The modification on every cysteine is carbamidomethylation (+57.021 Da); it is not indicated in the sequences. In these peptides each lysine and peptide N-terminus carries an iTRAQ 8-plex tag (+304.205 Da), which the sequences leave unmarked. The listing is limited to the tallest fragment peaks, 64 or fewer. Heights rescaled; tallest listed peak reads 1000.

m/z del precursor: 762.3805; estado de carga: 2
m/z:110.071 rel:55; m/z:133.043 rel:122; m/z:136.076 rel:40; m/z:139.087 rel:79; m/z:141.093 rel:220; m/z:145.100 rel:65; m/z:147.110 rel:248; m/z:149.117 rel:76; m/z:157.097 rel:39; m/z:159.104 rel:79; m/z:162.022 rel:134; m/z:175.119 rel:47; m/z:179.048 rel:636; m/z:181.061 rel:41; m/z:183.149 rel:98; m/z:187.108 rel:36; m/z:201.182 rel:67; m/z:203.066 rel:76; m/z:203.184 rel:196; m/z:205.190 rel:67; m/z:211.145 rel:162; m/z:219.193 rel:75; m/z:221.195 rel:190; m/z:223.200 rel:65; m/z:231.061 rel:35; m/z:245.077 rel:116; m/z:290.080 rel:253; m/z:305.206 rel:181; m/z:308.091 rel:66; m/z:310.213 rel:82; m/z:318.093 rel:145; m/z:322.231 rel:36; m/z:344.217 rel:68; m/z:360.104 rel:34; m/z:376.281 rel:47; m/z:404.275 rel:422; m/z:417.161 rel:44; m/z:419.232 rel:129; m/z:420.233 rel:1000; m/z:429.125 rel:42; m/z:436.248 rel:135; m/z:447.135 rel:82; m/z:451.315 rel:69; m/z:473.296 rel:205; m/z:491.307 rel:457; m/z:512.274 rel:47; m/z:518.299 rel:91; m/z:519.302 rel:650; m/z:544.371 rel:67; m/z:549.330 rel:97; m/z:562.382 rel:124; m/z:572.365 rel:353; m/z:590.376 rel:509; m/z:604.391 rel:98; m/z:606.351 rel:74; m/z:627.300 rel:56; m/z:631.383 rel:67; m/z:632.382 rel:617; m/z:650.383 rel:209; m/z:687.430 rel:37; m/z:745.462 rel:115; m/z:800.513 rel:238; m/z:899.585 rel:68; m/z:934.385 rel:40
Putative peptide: VSVPIVSDDEC
Match confidence: very strong
Alternative assignments: none in contention
Monoisotopic mass: 1522.7492 Da | Explained intensity: 39% | Bond coverage: 8 of 10 | Measured neutral mass: 1522.746 Da | Termini: one end was not made by the enzyme
Marked peaks:
ion	m/z
y1	179.048
b3	590.376
b2	491.307
b1	404.275
b3-H2O	572.365
y2-H2O	290.080
b5	800.513
b2-H2O	473.296
SDD internal	318.093
a3	562.382
immonium C(cam)	133.043
VPI internal	310.213
SDDE internal	447.135
b6	899.585
y2	308.091
a1	376.281
VSDD internal	417.161
y8	934.385
b4	687.430
DDE internal	360.104

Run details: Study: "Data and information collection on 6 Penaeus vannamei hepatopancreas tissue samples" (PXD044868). The biological material was derived from Penaeus vannamei. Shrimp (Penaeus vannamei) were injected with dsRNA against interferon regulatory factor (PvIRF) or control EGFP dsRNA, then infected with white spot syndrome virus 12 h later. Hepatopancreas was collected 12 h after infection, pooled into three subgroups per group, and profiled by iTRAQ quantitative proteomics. Recorded for this sample: material: hepatopancreas; treatment: white spot syndrome virus infection; time: 12 h post infection. The protease here was trypsin. The instrument used was Q Exactive HF.